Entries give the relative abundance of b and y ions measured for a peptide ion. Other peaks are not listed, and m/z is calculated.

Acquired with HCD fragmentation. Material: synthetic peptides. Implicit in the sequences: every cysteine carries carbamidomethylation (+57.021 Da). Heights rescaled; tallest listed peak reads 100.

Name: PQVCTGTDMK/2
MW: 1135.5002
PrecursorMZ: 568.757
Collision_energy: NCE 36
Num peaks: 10
147.113 69 y1
226.119 100 b2
278.153 51 y2
325.187 27 b3
393.180 9 y3
551.249 33 y5
652.297 32 y6
812.328 40 y7
859.361 8 b8
911.396 47 y8

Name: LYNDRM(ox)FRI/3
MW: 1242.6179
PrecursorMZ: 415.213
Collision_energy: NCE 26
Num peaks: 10
132.102 1 y1
277.155 2 b2
288.203 1 y2
369.708 4 y5 2+
427.221 3 y6 2+
435.271 1 y3
484.243 56 y7 2+
556.769 2 b8 2+
565.774 100 y8 2+
582.307 1 y4

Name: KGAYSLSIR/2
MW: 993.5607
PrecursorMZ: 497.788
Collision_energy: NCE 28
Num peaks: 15
175.119 8 y1
186.124 5 b2
257.161 4 b3
288.203 1 y2
369.711 1 y6 2+
420.224 5 b4
488.319 7 y4
507.256 1 b5
575.351 23 y5
620.340 2 b6
707.372 2 b7
738.414 19 y6
809.452 22 y7
820.456 3 b8
866.473 100 y8

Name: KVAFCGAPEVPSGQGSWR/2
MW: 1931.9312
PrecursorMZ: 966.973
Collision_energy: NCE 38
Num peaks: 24
175.119 16 y1
228.171 2 b2
299.208 9 b3
361.198 4 y2
446.276 2 b4
448.230 2 y3
505.252 6 y4
633.310 2 y5
663.328 1 b6
690.332 5 y6
734.365 10 b7
777.364 5 y7
853.391 4 y16 2+
874.417 73 y8
960.461 2 b9
973.485 23 y9
1059.529 2 b10
1102.528 5 y10
1199.580 100 y11
1270.617 9 y12
1327.639 25 y13
1487.670 14 y14
1634.738 6 y15
1705.775 5 y16

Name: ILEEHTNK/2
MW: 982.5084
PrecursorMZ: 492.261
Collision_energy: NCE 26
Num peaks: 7
147.113 5 y1
227.175 41 b2
435.719 52 y7 2+
499.262 8 y4
628.305 9 y5
757.348 100 y6
870.432 49 y7

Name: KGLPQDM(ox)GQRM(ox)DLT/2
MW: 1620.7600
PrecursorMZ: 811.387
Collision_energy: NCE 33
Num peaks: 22
120.066 2 y1
186.124 17 b2
233.150 2 y2
299.208 100 b3
396.261 5 b4
495.212 1 y4
524.319 9 b5
564.285 5 b10 2+
613.761 2 y10 2+
637.803 1 b11 2+
639.346 42 b6
651.313 6 y5
662.287 49 y11 2+
695.316 26 b12 2+
718.829 6 y12 2+
751.858 10 b13 2+
786.381 3 b7
836.393 12 y7
971.461 7 b9
983.428 13 y8
1226.514 3 y10
1323.567 16 y11

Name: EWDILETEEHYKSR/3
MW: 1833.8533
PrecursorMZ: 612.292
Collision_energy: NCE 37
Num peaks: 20
175.119 30 y1
262.151 35 y2
316.129 3 b2
345.688 32 y5 2+
390.246 47 y3
410.209 14 y6 2+
431.156 10 b3
474.730 17 y7 2+
525.254 100 y8 2+
553.309 90 y4
589.775 65 y9 2+
646.318 100 y10 2+
690.368 94 y5
702.859 18 y11 2+
760.373 22 y12 2+
819.411 64 y6
948.453 50 y7
1049.501 96 y8
1178.544 47 y9
1291.628 16 y10

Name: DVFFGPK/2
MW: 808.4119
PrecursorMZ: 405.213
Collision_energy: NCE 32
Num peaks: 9
147.113 7 y1
215.103 16 b2
244.166 41 y2
298.166 1 y5 2+
301.187 84 y3
362.171 1 b3
448.255 41 y4
595.324 100 y5
694.392 1 y6

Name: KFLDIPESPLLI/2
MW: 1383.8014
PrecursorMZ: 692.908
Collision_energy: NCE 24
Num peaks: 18
132.102 6 y1
245.186 45 y2
389.255 3 b3
455.323 21 y4
465.750 1 b8 2+
504.282 4 b4
514.277 13 b9 2+
542.355 5 y5
570.819 31 b10 2+
617.366 98 b5
627.361 38 b11 2+
714.419 2 b6
768.450 88 y7
843.461 6 b7
881.534 3 y8
930.493 24 b8
1140.630 100 b10
1253.714 13 b11

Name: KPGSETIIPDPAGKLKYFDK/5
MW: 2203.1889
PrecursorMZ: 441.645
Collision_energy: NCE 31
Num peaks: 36
147.113 17 y1
226.155 4 b2
262.140 7 y2
283.176 1 b3
300.653 1 b6 2+
357.206 1 y9 3+
370.208 3 b4
389.557 14 y10 3+
407.229 2 y6 2+
409.208 5 y3
460.250 38 y12 3+
471.276 1 y7 2+
497.945 3 y13 3+
499.251 10 b5
499.787 8 y8 2+
535.306 11 y9 2+
569.322 1 y15 3+
572.271 9 y4
583.832 100 y10 2+
600.299 31 b6
632.333 2 b13 2+
641.346 16 y11 2+
641.347 16 y17 3+
689.872 13 y12 2+
696.380 4 b14 2+
700.366 6 y5
713.383 38 b7
813.451 7 y6
826.467 1 b8
923.520 2 b9
941.545 2 y7
998.567 6 y8
1038.547 1 b10
1038.554 1 y19 2+
1069.604 3 y9
1166.657 2 y10

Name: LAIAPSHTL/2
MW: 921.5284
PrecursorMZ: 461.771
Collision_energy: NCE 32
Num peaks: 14
132.102 9 y1
185.128 78 b2
233.150 5 y2
277.650 27 y5 2+
298.213 21 b3
313.169 2 y6 2+
370.208 28 y3
457.241 10 y4
553.334 3 b6
554.293 100 y5
625.330 67 y6
738.414 21 y7
791.441 5 b8
809.452 16 y8